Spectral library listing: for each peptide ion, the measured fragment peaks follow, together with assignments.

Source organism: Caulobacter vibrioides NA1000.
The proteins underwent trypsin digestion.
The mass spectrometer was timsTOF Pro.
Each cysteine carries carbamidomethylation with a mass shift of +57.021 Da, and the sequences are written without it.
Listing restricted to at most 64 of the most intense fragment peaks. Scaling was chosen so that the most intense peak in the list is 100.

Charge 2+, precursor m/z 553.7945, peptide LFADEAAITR
233.164 = 7 "a2";
258.120 = 2;
259.177 = 1;
261.159 = 4 "b2";
272.123 = 1 "int. EAA";
310.055 = 2;
316.108 = 1;
331.188 = 1;
334.140 = 1 "int. FAD";
369.143 = 3;
372.225 = 1 "y3-NH3";
387.154 = 4;
388.202 = 1 "y7 2+";
389.249 = 2 "y3";
390.204 = 1;
390.254 = 2;
422.251 = 3;
430.192 = 2;
447.219 = 2 "b4";
448.200 = 2;
450.147 = 1;
458.193 = 2;
459.185 = 2;
460.287 = 16 "y4";
463.180 = 2 "int. FADE";
467.216 = 2;
470.748 = 2;
486.714 = 1;
497.256 = 5 "y9 2+";
502.246 = 1;
504.769 = 1;
524.738 = 1;
531.324 = 32 "y5";
531.346 = 3;
532.224 = 2;
536.269 = 6;
543.285 = 2;
546.266 = 2;
548.267 = 2;
605.254 = 2;
641.352 = 4;
643.335 = 2 "y6-NH3";
647.306 = 1 "b6";
648.282 = 2;
660.367 = 30 "y6";
718.367 = 2;
719.334 = 2;
720.383 = 3;
723.344 = 6;
741.413 = 1;
742.399 = 2;
758.359 = 1 "y7-NH3";
775.393 = 46 "y7";
794.378 = 6;
828.389 = 3;
828.424 = 2 "y8-H2O";
842.445 = 2;
846.432 = 100 "y8";
847.457 = 7;
876.424 = 1;
905.416 = 1;
923.434 = 3;
992.460 = 3;
993.504 = 15 "y9"
Reliability: 99%